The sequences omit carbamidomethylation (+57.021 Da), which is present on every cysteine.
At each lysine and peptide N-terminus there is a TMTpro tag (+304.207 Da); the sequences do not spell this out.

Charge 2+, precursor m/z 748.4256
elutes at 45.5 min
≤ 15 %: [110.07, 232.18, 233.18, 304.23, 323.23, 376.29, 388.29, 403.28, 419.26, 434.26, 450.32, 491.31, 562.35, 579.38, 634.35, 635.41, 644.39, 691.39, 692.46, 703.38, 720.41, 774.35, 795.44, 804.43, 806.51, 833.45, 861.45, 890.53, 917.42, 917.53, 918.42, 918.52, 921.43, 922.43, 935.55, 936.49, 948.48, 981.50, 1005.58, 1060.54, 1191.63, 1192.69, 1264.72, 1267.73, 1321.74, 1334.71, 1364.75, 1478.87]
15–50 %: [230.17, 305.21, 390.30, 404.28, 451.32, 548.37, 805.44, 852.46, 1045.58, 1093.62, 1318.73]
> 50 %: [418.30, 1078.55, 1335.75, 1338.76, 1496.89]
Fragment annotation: {"y1 +K": 451.32, "y2 +P": 548.37, "y3 +S": 635.41, "y4 +C": 795.44, "y5 +G": 852.46, "y6 +E": 981.50, "y7 +P": 1078.55, "b1 +L": 418.30, "b3 +PE": 644.39, "b5 +GC": 861.45, "b6 +S": 948.48, "y7-18": 1060.54, "a1": 390.30, "a5": 833.45, "intact tag": 305.21}
Proposed peptide: LPEGCSPK (confidence 99%)
Elemental formula: C53[13C]14H112N12[15N]4O19S
Theoretical neutral mass: 1494.8361 Da
Precursor mass error: +0.3 ppm
Intensity explained: 38%
Cleavages seen: 7 of 7
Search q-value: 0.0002
From protein: Mitochondrial ribosomal protein S18A (Mrps18a, Q6PDU2)
Protein positions: 135-142
Protein's organism: Rattus norvegicus
Residues whose order the peaks leave open: none
Likely also present: VSAENLQK [z=2] - b2 491.31, b3 562.35, y2 579.38, b4 691.39, y3 692.46, b5 805.44, y4 806.51, b6 918.52, y5 935.55, y7 1093.62

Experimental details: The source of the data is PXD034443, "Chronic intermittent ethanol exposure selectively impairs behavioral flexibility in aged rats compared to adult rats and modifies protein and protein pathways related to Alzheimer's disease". The material is from Rattus norvegicus. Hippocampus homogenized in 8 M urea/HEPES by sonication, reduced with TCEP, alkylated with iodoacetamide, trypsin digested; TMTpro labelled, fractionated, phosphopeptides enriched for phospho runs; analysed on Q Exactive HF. Experimental condition: material: hippocampus; time: aged (70 weeks old at start); tmt mix: ethanol gavage and water gavage rats; fraction: 4. enzyme=trypsin. The measurements were made on Q Exactive HF.